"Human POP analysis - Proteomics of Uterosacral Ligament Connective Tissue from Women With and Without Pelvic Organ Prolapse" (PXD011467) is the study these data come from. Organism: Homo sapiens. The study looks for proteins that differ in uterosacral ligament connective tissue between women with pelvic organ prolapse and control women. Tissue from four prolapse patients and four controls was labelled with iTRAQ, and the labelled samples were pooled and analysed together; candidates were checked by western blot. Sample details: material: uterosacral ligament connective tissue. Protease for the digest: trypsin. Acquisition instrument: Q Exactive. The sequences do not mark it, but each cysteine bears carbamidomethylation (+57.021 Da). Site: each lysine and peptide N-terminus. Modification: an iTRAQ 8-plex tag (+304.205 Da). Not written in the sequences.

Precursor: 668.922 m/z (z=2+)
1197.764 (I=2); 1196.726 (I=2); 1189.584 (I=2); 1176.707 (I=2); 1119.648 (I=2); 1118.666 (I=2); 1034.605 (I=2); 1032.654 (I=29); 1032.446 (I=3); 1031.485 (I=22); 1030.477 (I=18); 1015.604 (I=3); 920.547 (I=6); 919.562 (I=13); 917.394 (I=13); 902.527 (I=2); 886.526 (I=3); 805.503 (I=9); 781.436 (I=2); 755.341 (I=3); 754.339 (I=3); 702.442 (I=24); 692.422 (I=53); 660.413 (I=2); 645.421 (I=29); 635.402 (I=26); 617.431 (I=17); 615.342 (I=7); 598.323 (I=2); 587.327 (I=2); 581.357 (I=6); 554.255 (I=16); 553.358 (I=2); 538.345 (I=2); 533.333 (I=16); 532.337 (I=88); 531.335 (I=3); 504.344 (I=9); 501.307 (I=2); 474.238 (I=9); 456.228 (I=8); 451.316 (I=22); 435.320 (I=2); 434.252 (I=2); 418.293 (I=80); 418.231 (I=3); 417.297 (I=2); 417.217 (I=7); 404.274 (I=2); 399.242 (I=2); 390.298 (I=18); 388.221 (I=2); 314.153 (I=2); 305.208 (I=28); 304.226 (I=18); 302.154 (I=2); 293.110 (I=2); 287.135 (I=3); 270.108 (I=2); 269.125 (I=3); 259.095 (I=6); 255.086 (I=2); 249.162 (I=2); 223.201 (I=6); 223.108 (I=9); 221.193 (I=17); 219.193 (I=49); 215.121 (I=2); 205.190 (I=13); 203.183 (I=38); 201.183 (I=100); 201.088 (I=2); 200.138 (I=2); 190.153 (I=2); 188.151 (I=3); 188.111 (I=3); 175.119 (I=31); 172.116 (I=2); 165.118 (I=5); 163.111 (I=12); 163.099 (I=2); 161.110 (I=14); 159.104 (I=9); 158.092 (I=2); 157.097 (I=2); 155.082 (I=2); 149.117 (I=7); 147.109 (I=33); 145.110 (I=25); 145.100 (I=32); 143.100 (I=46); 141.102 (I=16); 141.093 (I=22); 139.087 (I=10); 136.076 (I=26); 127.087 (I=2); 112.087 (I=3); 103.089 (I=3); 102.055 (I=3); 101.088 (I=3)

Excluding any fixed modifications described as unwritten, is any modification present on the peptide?
None to report.

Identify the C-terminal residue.
Lysine [K].

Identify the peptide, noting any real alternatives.
LNIGPSK, probability 99%

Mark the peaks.
y1 451.316; y2 538.345; y3 635.402; y4 692.422; y5 805.503; b1 418.293; b2 532.337; b3 645.421; b4 702.442; b6 886.526; y6-NH3 902.527; a1 390.298; a2 504.344; a3 617.431; precursor-NH3++ 660.413